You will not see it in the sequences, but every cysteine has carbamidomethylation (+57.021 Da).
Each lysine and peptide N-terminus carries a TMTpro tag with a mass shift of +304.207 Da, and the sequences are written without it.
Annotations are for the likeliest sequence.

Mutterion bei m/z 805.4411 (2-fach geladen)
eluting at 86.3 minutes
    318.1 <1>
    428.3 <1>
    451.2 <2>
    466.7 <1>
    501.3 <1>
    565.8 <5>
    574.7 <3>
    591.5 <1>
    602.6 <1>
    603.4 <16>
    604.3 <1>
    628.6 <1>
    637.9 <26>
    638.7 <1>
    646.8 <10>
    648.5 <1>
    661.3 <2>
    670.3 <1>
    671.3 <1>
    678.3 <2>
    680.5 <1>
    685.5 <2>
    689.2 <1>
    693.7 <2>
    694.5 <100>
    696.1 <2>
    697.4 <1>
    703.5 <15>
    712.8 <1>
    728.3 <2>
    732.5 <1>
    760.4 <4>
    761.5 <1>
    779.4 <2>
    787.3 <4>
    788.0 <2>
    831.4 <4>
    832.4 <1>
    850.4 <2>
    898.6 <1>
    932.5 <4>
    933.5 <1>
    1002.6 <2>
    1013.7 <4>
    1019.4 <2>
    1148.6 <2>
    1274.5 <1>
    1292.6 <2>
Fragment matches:
* 318.1 = y2
* 779.4 = y7
* 850.4 = y8
* 661.3 = b4
* 760.4 = b5
* 831.4 = b6
* 932.5 = b7
* 1148.6 = b9
* 1292.6 = b11
* 761.5 = b5 isotope
* 933.5 = b7 isotope
Shortlist:
  AATIVATSEGSLW (confidence 0.90)
PTMs: only the fixed ones
Monoisotopic mass: 1608.8684 Da
Error: -0.5 ppm
Intensity explained: 11%
From protein: cAMP-dependent protein kinase type II-alpha regulatory subunit (PRKAR2A, P13861)
Observed mass: 1608.868 Da
Termini: one end was not made by the enzyme

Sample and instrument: Origin (species): Homo sapiens. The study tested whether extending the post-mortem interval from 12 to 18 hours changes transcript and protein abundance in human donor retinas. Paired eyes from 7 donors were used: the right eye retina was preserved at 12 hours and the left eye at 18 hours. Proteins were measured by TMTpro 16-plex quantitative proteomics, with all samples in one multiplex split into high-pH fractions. Sample details: material: retina (macular punch inferior to fovea); mixed in multiplex: post-mortem interval 12 h and 18 h, 7 donors; fraction: high pH fraction 25% acetonitrile. The proteins underwent trypsin digestion. MS/MS on Orbitrap Eclipse, fragmentation by CID. MS2 resolution: low (0.5 m/z tolerance).